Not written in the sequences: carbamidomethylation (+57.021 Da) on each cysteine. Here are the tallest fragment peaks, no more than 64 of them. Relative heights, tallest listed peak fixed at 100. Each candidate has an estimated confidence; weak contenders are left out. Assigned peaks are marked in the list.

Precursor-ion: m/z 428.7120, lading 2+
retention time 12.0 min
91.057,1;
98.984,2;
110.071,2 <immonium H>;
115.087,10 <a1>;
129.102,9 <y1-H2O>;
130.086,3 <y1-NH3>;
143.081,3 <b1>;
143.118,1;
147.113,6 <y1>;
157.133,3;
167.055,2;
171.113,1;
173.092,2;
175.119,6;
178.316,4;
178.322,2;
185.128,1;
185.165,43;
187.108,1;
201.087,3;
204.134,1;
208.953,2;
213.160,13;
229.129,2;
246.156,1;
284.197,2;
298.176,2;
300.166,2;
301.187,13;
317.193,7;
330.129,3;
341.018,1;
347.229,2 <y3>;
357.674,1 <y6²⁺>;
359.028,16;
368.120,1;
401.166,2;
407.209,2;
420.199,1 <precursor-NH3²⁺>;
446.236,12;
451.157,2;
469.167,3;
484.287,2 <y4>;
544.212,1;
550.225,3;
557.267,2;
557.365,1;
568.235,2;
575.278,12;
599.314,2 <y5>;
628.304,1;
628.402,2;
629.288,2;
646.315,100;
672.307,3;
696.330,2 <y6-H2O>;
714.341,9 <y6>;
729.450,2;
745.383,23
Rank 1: (carb)-VDDHTVK
Probability correct: 0.40

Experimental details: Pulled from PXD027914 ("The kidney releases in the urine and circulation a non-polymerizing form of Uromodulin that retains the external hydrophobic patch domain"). Recorded for this sample: organism: Homo sapiens; method: Orbitrap Fusion Lumos, trypsin digest, EThcD. The protein sample was treated with trypsin for digestion. Method used for fragmentation: HCD.